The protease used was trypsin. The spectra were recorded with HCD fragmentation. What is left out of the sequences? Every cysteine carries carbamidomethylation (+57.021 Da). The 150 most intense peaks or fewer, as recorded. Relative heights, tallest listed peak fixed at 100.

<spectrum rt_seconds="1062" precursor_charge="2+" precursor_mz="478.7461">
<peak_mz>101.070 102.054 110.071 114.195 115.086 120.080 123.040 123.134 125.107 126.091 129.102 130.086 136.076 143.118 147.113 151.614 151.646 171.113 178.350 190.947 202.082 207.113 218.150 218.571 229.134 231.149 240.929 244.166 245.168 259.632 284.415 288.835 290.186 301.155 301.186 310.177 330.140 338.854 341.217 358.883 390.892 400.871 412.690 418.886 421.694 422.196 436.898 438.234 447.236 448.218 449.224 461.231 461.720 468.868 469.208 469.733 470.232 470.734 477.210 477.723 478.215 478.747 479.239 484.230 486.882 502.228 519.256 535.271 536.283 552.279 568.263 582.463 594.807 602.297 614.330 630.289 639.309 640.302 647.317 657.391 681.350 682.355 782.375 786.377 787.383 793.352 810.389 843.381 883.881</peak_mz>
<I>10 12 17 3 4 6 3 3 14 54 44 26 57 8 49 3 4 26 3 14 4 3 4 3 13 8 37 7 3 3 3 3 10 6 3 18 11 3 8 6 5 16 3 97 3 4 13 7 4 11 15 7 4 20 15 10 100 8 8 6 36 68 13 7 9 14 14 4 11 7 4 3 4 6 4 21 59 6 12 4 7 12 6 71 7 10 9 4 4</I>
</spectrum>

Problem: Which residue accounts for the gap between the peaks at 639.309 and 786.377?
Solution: The spacing comes out at 147.068. That corresponds to phenylalanine (F), residue mass 147.068.

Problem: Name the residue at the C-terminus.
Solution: Lysine, symbol K.

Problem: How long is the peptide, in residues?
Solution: Residue count: 7.

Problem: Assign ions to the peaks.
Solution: 147.113 y1; 310.177 y2; 438.234 y3; 552.279 y4; 639.309 y5; 786.377 y6; 171.113 b1; 519.256 b4; 647.317 b5; 129.102 y1-H2O; 130.086 y1-NH3; 301.155 b2-NH3; 502.228 b4-NH3; 630.289 b5-NH3; 793.352 b6-NH3; 143.118 a1; 290.186 a2; 470.232 p-NH3++; 478.747 p++; 202.082 int SN; 330.140 int SNQ; 477.210 int FSNQ; 101.070 imm Q; 120.080 imm F; 136.076 imm Y; 470.734 p-NH3++ isotope; 787.383 y6 isotope

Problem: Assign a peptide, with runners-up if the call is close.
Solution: (+42.01)-KFSNQYK
Estimated confidence: very high
Not ruled out: none in contention

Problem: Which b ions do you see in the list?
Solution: b1, b4 and b5.